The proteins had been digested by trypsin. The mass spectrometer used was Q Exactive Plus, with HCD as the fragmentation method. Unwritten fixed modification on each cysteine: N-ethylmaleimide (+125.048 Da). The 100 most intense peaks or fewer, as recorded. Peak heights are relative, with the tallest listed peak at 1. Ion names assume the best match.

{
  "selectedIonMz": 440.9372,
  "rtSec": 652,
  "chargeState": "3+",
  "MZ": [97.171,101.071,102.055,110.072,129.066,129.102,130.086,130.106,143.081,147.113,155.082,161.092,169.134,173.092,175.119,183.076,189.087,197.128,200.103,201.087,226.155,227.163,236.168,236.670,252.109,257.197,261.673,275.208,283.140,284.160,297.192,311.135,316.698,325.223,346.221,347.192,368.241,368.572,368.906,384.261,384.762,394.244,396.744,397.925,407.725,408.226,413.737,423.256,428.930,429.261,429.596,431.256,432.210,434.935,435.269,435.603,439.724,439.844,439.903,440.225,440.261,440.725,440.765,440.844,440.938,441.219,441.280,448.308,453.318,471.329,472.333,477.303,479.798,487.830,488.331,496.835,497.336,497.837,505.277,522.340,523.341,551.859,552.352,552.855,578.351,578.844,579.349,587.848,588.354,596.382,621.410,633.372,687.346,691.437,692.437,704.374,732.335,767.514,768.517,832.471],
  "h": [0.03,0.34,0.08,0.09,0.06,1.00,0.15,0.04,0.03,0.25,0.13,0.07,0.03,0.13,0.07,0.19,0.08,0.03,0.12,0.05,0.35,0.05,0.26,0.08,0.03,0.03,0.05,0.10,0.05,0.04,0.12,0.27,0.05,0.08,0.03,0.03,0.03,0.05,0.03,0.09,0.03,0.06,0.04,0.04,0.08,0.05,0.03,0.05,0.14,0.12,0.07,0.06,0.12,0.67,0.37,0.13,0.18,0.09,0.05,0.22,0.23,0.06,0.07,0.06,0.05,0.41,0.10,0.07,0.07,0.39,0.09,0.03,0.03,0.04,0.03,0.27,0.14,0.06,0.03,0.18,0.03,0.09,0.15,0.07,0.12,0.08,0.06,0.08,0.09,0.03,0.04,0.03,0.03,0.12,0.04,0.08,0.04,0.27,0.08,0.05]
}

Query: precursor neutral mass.
Result 1319.790 Da; calc: (m/z − 1.00728) × 3.

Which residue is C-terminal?
Lysine [K].

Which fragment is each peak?
y_1 +K at 147.113; y_2 +K at 275.208; y_4 +PV at 471.329; y_4^2+ at 236.168; y_7 +PAK at 767.514; y_7^2+ at 384.261; y_8^2+ +K at 448.308; y_9^2+ +P at 496.835; y_11^2+ +AQ at 596.382; y_11^3+ at 397.925; b_2 +EA at 201.087; b_11^2+ at 587.848; y_1-H2O at 129.102; y_1-NH3 at 130.086; y_2-H2O at 257.197; y_4-H2O at 453.318; y_10-NH3^2+ at 552.352; b_2-H2O at 183.076; b_3-H2O at 311.135; b_7-H2O at 704.374; b_8-H2O at 832.471; b_11-H2O^2+ at 578.844; a_1 at 102.055; a_2 at 173.092; precursor-H2O^3+ at 434.935; precursor^3+ at 440.938; internal PV-CO at 169.134; internal PV at 197.128; internal AQ at 200.103; internal PK at 226.155; internal KPA at 297.192; internal KPV at 325.223; internal PKPA at 394.244; internal PKPAK at 522.340; internal PAKPVK at 621.410; imm Q at 101.071; y_1-H2O isotope at 130.106; y_4^2+ isotope at 236.670; y_7^2+ isotope at 384.762; precursor-H2O^3+ isotope at 435.269; precursor-H2O^3+ 2nd isotope at 435.603; y_4 isotope at 472.333; y_9^2+ isotope at 497.336; y_9^2+ 2nd isotope at 497.837; internal PKPAK isotope at 523.341; y_10-NH3^2+ isotope at 552.855; b_11-H2O^2+ isotope at 579.349; b_11^2+ isotope at 588.354; y_7 isotope at 768.517

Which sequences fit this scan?
1. EAQPKPAKPVKK | very high